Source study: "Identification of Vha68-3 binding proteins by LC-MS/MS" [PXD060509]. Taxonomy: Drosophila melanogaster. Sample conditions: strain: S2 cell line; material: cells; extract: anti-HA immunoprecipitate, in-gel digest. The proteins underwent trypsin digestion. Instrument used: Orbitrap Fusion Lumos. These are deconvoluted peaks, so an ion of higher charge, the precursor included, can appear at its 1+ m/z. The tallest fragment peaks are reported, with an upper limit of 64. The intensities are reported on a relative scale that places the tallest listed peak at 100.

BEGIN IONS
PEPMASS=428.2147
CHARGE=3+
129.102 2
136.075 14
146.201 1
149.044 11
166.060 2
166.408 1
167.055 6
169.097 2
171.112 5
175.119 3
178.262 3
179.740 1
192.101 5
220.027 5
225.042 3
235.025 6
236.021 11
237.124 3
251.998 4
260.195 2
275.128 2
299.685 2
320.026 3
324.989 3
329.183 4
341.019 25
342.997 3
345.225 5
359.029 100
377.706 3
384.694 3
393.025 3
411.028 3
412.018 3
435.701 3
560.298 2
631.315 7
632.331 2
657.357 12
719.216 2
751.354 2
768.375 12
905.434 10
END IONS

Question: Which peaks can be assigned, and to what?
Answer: [(175.12, "y1"), (345.23, "y3"), (631.32, "y6"), (768.38, "y7"), (384.69, "y7++"), (905.43, "y8"), (751.35, "y7-NH3"), (237.12, "a2"), (136.08, "imm. Y")]

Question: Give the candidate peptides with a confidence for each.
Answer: YTIHHGNDGLR
Match confidence: firm, 99%

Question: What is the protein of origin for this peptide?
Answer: Arouser, isoform A (aru, Q8IPW1), residues 564 to 574 (shared; other genes: 1).

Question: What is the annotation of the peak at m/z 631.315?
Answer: The ion observed at m/z 631.315 is y6. It represents the last 6 residues (GNDGLR), charge 1+.